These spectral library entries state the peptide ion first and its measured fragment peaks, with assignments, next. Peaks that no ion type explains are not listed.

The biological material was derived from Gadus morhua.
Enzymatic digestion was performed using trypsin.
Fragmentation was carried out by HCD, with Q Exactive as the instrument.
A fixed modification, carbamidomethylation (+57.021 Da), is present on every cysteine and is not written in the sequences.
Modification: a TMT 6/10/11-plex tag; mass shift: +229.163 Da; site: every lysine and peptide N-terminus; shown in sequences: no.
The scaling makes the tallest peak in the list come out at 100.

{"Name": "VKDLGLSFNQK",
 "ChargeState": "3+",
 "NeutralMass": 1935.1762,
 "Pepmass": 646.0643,
 "peakList": [[120.081, 25, "imm F"], [230.170, 100, "cleaved tag"], [301.243, 7, "a1"], [329.238, 8, "b1"], [376.275, 54, "y1"], [401.265, 58, "b3++"], [457.807, 7, "b4++"], [486.318, 21, "b5++"], [487.306, 6, "y2-NH3"], [504.334, 14, "y2"], [542.860, 13, "b6++"], [577.373, 7, "b7-H2O++"], [586.376, 14, "b7++"], [601.351, 4, "y3-NH3"], [618.378, 19, "y3"], [640.392, 11, "parent-NH3+++"], [659.910, 4, "b8++"], [716.932, 5, "b9++"], [717.433, 8, "b9++ iso1"], [765.446, 11, "y4"], [780.961, 3, "b10++"], [781.456, 3, "b10++ iso1"], [801.525, 8, "b3"], [804.480, 5, "y10++"], [804.982, 5, "y10++ iso1"], [852.479, 14, "y5"], [971.630, 7, "b5"], [1022.584, 6, "y7"], [1135.665, 9, "y8"], [1171.745, 3, "b7"]]}
Chance of being right: 99%

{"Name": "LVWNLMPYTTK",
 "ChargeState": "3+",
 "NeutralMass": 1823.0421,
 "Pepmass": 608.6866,
 "peakList": [[136.075, 17, "imm Y"], [159.091, 6, "imm W"], [230.170, 41, "cleaved tag"], [233.128, 20, "int. PY-CO"], [261.123, 7, "int. PY"], [265.118, 2, "int. YT"], [301.129, 5, "int. WN"], [315.259, 6, "a1"], [343.253, 23, "b1"], [376.275, 37, "y1"], [410.741, 5, "y5-H2O++"], [414.326, 3, "a2"], [419.745, 2, "y5++"], [442.321, 35, "b2"], [477.322, 33, "y2"], [560.360, 2, "y3-H2O"], [578.370, 39, "y3"], [600.406, 3, "a3"], [628.401, 19, "b3"], [714.449, 10, "a4"], [723.424, 3, "y4-H2O"], [741.434, 20, "y4"], [742.444, 100, "b4"], [827.532, 12, "a5"], [838.486, 50, "y5"], [855.527, 35, "b5"], [986.567, 6, "b6"]]}
Chance of being right: 99%

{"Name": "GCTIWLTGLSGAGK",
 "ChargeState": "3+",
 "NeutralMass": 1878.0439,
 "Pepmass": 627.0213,
 "peakList": [[143.118, 5, "int. GL-CO"], [145.061, 4, "int. SG"], [159.076, 3, "int. TG"], [159.091, 47, "imm W"], [171.113, 4, "int. GL"], [186.087, 4, "int. GAG"], [197.128, 4, "int. TI-H2O"], [201.123, 2, "int. LS"], [215.139, 3, "int. TI"], [230.170, 34, "cleaved tag"], [258.144, 4, "int. GLS"], [272.176, 4, "int. IW-CO"], [300.170, 3, "int. IW"], [376.275, 27, "y1"], [409.752, 4, "y7++"], [433.296, 57, "y2"], [447.221, 6, "b2"], [487.307, 2, "y3-NH3"], [504.334, 29, "y3"], [520.274, 7, "a3"], [530.259, 4, "b3-H2O"], [548.269, 31, "b3"], [561.355, 84, "y4"], [630.377, 4, "y5-H2O"], [633.359, 17, "a4"], [643.342, 4, "b4-H2O"], [648.387, 63, "y5"], [661.353, 100, "b4"], [761.471, 6, "y6"], [818.494, 29, "y7"], [819.436, 10, "a5"], [847.432, 65, "b5"], [919.540, 8, "y8"], [932.523, 3, "a6"], [960.516, 16, "b6"], [1061.565, 5, "b7"], [1100.574, 4, "b8-H2O"], [1118.585, 12, "b8"]]}
Chance of being right: 99%

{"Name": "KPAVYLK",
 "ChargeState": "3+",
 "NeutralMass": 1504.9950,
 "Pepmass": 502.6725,
 "peakList": [[136.076, 10, "imm Y"], [230.170, 100, "cleaved tag"], [268.166, 6, "int. PAV"], [294.218, 20, "b1++"], [376.276, 44, "y1"], [378.262, 18, "b3++"], [427.797, 16, "b4++"], [431.229, 4, "int. PAVY"], [489.360, 22, "y2"], [509.328, 14, "b5++"], [544.310, 6, "int. PAVYL"], [559.433, 6, "a1"], [565.870, 5, "b6++"], [587.428, 17, "b1"], [652.424, 27, "y3"], [751.493, 9, "y4"], [755.521, 5, "b3"], [822.530, 7, "y5"], [854.584, 6, "b4"], [919.582, 44, "y6"], [1017.652, 5, "b5"]]}
Chance of being right: 99%

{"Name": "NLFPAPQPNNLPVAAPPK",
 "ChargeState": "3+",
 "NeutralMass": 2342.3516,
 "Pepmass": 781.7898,
 "peakList": [[120.081, 14, "imm F"], [141.102, 3, "int. PA-CO"], [169.097, 4, "int. PA"], [169.133, 15, "int. PV-CO"], [197.128, 10, "int. PV"], [212.103, 11, "int. PN"], [226.119, 13, "int. PQ"], [230.170, 42, "cleaved tag"], [268.165, 17, "int. PVA"], [285.694, 7, "y3++"], [326.146, 27, "int. PNN"], [339.202, 9, "int. PVAA"], [344.213, 11, "b1"], [376.275, 53, "y1"], [394.208, 6, "int. PAPQ"], [429.302, 6, "a2"], [439.229, 16, "int. PNNL"], [457.297, 25, "b2"], [473.328, 31, "y2"], [551.256, 3, "int. PQPNN"], [552.371, 5, "y3-H2O"], [570.381, 100, "y3"], [576.370, 7, "a3"], [604.365, 60, "b3"], [641.418, 21, "y4"], [664.341, 7, "int. PQPNNL"], [701.417, 7, "b4"], [712.455, 10, "y5"], [744.460, 8, "a5"], [772.455, 56, "b5"], [811.525, 4, "y6"], [908.577, 27, "y7"], [969.571, 7, "a7"], [997.566, 36, "b7"], [1322.704, 4, "b10"], [1435.782, 3, "b11"]]}
Chance of being right: 99%

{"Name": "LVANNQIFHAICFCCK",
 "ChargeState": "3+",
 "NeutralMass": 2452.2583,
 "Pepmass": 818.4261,
 "peakList": [[110.072, 100, "imm H"], [120.081, 52, "imm F"], [133.043, 6, "imm C(cam)"], [181.108, 8, "int. HA-CO"], [209.103, 13, "int. HA"], [230.170, 87, "cleaved tag"], [243.109, 6, "int. NQ"], [257.140, 10, "int. FH-CO"], [285.134, 12, "int. FH"], [315.259, 9, "a1"], [322.187, 4, "int. HAI"], [343.254, 23, "b1"], [356.172, 11, "int. FHA"], [376.276, 41, "y1"], [442.322, 38, "b2"], [513.360, 23, "b3"], [536.306, 20, "y2"], [627.403, 27, "b4"], [633.861, 24, "b9++"], [662.812, 8, "y8++"], [669.380, 18, "b10++"], [696.337, 36, "y3"], [713.450, 4, "a5"], [725.920, 8, "b11++"], [741.446, 26, "b5"], [841.510, 11, "a6"], [843.405, 31, "y4"], [852.478, 5, "b6-NH3"], [869.504, 80, "b6"], [954.593, 6, "a7"], [982.588, 50, "b7"], [1003.436, 68, "y5"], [1101.662, 8, "a8"], [1112.631, 6, "b8-NH3"], [1116.520, 50, "y6"], [1129.656, 54, "b8"], [1187.557, 49, "y7"], [1324.616, 18, "y8"], [1471.686, 13, "y9"]]}
Chance of being right: 99%